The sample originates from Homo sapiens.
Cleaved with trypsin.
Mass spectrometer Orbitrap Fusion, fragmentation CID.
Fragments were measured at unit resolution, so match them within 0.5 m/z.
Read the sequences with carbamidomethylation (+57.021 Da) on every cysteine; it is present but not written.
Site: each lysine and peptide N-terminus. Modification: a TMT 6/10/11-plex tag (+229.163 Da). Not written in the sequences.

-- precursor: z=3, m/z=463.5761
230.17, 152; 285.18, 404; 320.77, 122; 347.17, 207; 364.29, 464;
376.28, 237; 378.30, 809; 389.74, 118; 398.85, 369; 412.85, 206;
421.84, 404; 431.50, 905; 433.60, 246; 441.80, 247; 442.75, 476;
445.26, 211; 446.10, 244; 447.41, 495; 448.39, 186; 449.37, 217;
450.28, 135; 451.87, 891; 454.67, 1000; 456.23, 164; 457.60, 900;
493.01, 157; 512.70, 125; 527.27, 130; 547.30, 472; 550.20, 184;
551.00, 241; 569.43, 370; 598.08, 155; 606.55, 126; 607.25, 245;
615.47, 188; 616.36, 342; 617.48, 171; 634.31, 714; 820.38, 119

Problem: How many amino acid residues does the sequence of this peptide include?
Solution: 10 residues.

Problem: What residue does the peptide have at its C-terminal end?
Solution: The residue is arginine (R).

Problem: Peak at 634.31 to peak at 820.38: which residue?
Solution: With a residue mass of 186.08, tryptophan (W) matches the gap of 186.07.

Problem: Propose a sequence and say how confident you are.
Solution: SHDWSSLATR
ID confidence: almost certain
Other contenders: n/a

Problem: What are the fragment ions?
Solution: 347.17 (y3) | 547.30 (y5) | 634.31 (y6) | 820.38 (y7) | 285.18 (b3++) | 378.30 (b4++) | 421.84 (b5++) | 412.85 (b5-H2O++) | 456.23 (b6-H2O++) | 512.70 (b7-H2O++) | 457.60 (parent-H2O+++)

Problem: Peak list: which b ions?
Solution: b3, b4 and b5.

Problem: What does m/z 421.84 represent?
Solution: The m/z 421.84 peak is b5++, meaning the first 5 residues (SHDWS), charge 2+.

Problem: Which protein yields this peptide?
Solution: Cullin-7 (CUL7, Q14999), residues 1124 to 1133.

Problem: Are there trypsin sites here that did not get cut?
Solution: Zero missed sites.